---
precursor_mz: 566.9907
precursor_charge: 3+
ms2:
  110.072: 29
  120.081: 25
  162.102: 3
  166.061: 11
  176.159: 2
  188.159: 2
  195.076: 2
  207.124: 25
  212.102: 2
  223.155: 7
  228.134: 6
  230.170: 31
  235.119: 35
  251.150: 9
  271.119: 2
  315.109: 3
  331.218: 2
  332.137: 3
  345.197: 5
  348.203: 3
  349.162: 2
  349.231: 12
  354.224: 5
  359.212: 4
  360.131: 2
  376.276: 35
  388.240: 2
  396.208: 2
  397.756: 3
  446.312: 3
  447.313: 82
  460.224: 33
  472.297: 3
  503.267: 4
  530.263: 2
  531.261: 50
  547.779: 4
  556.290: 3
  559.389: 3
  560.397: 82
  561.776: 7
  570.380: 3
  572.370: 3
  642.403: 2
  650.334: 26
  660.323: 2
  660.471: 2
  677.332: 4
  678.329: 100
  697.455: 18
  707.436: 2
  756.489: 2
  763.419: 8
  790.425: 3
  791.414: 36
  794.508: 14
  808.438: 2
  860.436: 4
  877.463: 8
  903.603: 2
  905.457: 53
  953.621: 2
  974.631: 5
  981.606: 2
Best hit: (tmt)-DDAFINPHLAK(tmt)
Confidence: almost certain, 99%
Chemical formula: C72[13C]8H125N17[15N]2O21 | Calculated monoisotopic mass: 1697.9507 Da | Mass error: -0.2 ppm | Backbone bonds with an ion: 10 of 10 | Observed mass: 1697.950 Da
Ions assigned: 110.072: Imm-H, 120.081: Imm-F, 207.124: internal-PH-CO, 212.102: internal-NP, 223.155: internal-HL-CO, 228.134: internal-IN, 230.170: cleaved tag, 235.119: internal-PH, 251.150: internal-HL, 345.197: b1, 348.203: internal-PHL, 349.162: internal-NPH, 349.231: y4++, 376.276: y1, 397.756: y5++, 447.313: y2, 460.224: b2, 503.267: a3, 531.261: b3, 560.397: y3, 561.776: b8-NH3++, 650.334: a4, 660.323: b4-H2O, 678.329: b4, 697.455: y4, 763.419: a5, 791.414: b5, 794.508: y5, 877.463: a6, 905.457: b6

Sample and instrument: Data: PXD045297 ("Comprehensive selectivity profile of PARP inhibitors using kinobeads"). Species sampled: Homo sapiens. Sample details: material: lysate mix of HEK293, K-562, HepG2 cells and placenta; method: kinobeads pull-down, TMT labelled. The protease here was trypsin.